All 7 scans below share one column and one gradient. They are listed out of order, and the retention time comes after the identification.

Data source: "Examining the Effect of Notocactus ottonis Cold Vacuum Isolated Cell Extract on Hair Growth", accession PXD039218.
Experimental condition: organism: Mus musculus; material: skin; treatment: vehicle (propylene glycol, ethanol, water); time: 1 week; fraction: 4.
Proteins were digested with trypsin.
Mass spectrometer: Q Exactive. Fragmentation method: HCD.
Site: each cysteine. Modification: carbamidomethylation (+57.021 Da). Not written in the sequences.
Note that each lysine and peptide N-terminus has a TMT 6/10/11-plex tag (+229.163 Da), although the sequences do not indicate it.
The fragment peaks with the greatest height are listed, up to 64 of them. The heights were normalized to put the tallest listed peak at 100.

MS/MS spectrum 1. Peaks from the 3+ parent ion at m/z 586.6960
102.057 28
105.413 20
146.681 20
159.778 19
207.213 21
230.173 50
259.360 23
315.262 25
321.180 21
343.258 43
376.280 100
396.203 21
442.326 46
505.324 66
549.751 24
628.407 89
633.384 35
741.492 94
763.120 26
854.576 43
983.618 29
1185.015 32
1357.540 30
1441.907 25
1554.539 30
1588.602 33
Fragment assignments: [(376.280, "y1 +K"), (505.324, "y2 +E"), (633.384, "y3 +Q"), (343.258, "b1 +L"), (442.326, "b2 +V"), (628.407, "b3 +W"), (741.492, "b4 +L"), (854.576, "b5 +L"), (983.618, "b6 +E"), (315.262, "a1"), (102.057, "Imm-E"), (230.173, "tag ion")]
Rank 1: LVWLLEAAQEK
Confidence in the match: near certain
Retention time: 109.9 min

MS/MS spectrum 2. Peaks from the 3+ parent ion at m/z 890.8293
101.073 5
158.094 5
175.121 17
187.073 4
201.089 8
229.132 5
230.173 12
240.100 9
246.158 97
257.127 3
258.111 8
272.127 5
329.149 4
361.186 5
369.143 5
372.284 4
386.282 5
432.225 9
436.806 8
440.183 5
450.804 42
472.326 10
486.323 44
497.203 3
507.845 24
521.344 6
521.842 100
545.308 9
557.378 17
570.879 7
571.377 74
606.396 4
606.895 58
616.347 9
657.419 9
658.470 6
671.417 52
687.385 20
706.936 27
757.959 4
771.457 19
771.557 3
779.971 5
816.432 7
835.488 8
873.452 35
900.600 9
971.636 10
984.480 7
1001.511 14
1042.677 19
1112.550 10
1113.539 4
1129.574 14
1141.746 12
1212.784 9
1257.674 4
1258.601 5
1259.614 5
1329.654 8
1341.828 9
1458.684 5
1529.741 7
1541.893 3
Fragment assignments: [(175.121, "y1 +R"), (246.158, "y2 +A"), (361.186, "y3 +D"), (432.225, "y4 +A"), (545.308, "y5 +L"), (616.347, "y6 +A"), (687.385, "y7 +A"), (816.432, "y8 +E"), (873.452, "y9 +G"), (1001.511, "y10 +Q"), (1129.574, "y11 +Q"), (1329.654, "y13 +AE"), (1458.684, "y14 +E"), (1529.741, "y15 +A"), (658.470, "b2 +AK"), (771.557, "b3 +L"), (386.282, "b3 2+"), (900.600, "b4 +E"), (450.804, "b4 2+"), (971.636, "b5 +A"), (486.323, "b5 2+"), (1042.677, "b6 +A"), (521.842, "b6 2+"), (1141.746, "b7 +V"), (571.377, "b7 2+"), (1212.784, "b8 +A"), (606.895, "b8 2+"), (1341.828, "b9 +E"), (671.417, "b9 2+"), (706.936, "b10 2+ +A"), (771.457, "b11 2+ +E"), (835.488, "b12 2+ +Q"), (158.094, "y1-NH3"), (229.132, "y2-NH3"), (984.480, "y10-NH3"), (1112.550, "y11-NH3"), (187.073, "int GE"), (201.089, "int EA"), (240.100, "int EQ-H2O"), (257.127, "int QQ"), (258.111, "int EQ"), (272.127, "int EAA"), (329.149, "int AEQ"), (101.073, "Imm-Q"), (230.173, "tag ion")]
Rank 1: AKLEAAVAEAEQQGEAALADAR
Confidence in the match: near certain
Retention time: 94.8 min

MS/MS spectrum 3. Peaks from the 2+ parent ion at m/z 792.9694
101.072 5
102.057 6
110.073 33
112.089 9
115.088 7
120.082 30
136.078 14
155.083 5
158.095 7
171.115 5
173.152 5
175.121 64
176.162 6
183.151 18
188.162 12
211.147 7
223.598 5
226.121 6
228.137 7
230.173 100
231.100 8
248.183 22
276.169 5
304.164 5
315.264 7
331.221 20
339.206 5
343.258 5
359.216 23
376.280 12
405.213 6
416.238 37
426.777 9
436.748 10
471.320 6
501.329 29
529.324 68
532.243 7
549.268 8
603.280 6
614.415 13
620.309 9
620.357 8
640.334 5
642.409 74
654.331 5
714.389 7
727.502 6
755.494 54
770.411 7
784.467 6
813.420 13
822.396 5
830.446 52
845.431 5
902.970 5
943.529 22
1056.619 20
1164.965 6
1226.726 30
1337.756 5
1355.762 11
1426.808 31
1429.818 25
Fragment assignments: [(175.121, "y1 +R"), (304.164, "y2 +E"), (405.213, "y3 +T"), (549.268, "y5 +GS"), (620.309, "y6 +A"), (830.446, "y8 +PI"), (943.529, "y9 +L"), (1056.619, "y10 +I"), (1226.726, "y12 +GL"), (359.216, "b1 +E"), (416.238, "b2 +G"), (529.324, "b3 +L"), (642.409, "b4 +I"), (755.494, "b5 +L"), (158.095, "y1-NH3"), (532.243, "y5-NH3"), (603.280, "y6-NH3"), (813.420, "y8-NH3"), (331.221, "a1"), (501.329, "a3"), (614.415, "a4"), (727.502, "a5"), (171.115, "int GL"), (183.151, "int LP-CO"), (211.147, "int LP"), (231.100, "int TE"), (339.206, "int PIAG"), (102.057, "Imm-E"), (112.089, "Imm-R-NH3"), (230.173, "tag ion")]
Rank 1: EGLILPIAGSTER
Confidence in the match: near certain
Retention time: 71.1 min

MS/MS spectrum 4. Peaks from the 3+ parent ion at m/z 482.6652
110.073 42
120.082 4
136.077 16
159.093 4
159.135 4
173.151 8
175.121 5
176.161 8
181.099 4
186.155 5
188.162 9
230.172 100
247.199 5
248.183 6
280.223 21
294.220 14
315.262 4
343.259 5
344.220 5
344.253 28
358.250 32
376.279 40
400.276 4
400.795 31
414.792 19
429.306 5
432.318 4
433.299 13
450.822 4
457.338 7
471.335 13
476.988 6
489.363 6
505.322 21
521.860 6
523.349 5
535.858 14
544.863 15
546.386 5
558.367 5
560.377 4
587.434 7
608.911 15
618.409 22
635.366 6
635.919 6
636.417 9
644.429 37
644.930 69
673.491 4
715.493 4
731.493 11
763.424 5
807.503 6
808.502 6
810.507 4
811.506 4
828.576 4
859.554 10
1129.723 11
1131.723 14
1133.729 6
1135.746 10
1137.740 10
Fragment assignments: [(376.279, "y1 +K"), (505.322, "y2 +E"), (618.409, "y3 +L"), (731.493, "y4 +L"), (859.554, "y6 +AG"), (587.434, "b1 +K"), (294.220, "b1 2+"), (715.493, "b3 +AG"), (358.250, "b3 2+"), (828.576, "b4 +L"), (414.792, "b4 2+"), (471.335, "b5 2+ +L"), (535.858, "b6 2+ +E"), (476.988, "prec-NH3 3+"), (230.172, "tag ion")]
Rank 1: KAGLLEK
Confidence in the match: near certain
Retention time: 35.0 min

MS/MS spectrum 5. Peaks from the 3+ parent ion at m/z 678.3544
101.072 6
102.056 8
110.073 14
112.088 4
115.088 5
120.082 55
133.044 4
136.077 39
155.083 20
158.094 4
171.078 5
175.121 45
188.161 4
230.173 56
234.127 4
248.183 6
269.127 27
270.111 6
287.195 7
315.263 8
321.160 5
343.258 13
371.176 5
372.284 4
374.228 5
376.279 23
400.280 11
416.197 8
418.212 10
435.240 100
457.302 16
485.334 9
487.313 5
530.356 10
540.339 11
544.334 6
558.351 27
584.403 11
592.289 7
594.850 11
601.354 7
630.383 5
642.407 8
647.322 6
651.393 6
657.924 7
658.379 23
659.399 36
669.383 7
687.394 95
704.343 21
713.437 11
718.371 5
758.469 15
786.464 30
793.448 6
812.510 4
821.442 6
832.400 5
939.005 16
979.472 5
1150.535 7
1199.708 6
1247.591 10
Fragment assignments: [(175.121, "y1 +R"), (435.240, "y3 +PY"), (647.322, "y5 +PD"), (704.343, "y6 +G"), (832.400, "y7 +Q"), (979.472, "y8 +F"), (1150.535, "y10 +GN"), (1247.591, "y11 +P"), (287.195, "b1 +G"), (400.280, "b2 +L"), (457.302, "b3 +G"), (558.351, "b4 +T"), (687.394, "b5 +E"), (786.464, "b6 +V"), (158.094, "y1-NH3"), (321.160, "y2-NH3"), (418.212, "y3-NH3"), (540.339, "b4-H2O"), (669.383, "b5-H2O"), (372.284, "a2"), (530.356, "a4"), (659.399, "a5"), (758.469, "a6"), (155.083, "int PG"), (269.127, "int PGN"), (270.111, "int GPD"), (416.197, "int PGNF"), (101.072, "Imm-Q"), (102.056, "Imm-E"), (112.088, "Imm-R-NH3"), (120.082, "Imm-F"), (136.077, "Imm-Y"), (230.173, "tag ion")]
Rank 1: GLGTEVPGNFQGPDPYR
Confidence in the match: near certain
Retention time: 63.7 min

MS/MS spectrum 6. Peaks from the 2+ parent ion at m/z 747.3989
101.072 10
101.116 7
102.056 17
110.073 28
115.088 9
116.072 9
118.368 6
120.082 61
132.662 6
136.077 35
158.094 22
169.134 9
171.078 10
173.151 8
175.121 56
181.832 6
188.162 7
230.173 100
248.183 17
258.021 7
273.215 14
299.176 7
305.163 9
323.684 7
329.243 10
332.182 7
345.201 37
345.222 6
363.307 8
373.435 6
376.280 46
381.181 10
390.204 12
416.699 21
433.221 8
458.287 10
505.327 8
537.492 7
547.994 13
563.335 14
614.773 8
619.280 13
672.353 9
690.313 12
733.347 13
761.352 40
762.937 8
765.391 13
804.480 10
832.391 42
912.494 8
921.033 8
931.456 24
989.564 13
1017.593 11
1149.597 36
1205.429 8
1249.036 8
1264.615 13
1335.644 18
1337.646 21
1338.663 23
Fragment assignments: [(175.121, "y1 +R"), (563.335, "y5"), (804.480, "y8 +AAV"), (989.564, "y11 +GGA"), (1149.597, "y12 +C"), (345.201, "b1 +D"), (619.280, "b4 +CGG"), (690.313, "b5 +A"), (761.352, "b6 +A"), (832.391, "b7 +A"), (931.456, "b8 +V"), (158.094, "y1-NH3"), (305.163, "y2-NH3"), (433.221, "y4-NH3"), (120.082, "Imm-F"), (230.173, "tag ion")]
Rank 1: DCGGAAAVLGAFR
Confidence in the match: near certain
Retention time: 68.4 min

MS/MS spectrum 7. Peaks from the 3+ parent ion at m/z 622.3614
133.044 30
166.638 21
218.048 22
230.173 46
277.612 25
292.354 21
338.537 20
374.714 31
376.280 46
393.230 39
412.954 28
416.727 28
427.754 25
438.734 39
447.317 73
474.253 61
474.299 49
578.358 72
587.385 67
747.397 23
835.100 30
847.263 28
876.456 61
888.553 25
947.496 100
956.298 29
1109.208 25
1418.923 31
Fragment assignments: [(376.280, "y1 +K"), (447.317, "y2 +A"), (578.358, "y3 +M"), (474.299, "b2 +ML"), (587.385, "b3 +L"), (876.456, "b5 +CE"), (947.496, "b6 +A"), (133.044, "Imm-C(cam)"), (230.173, "tag ion")]
Rank 1: MLLCEAVAAVMAK
Confidence in the match: near certain
Retention time: 116.0 min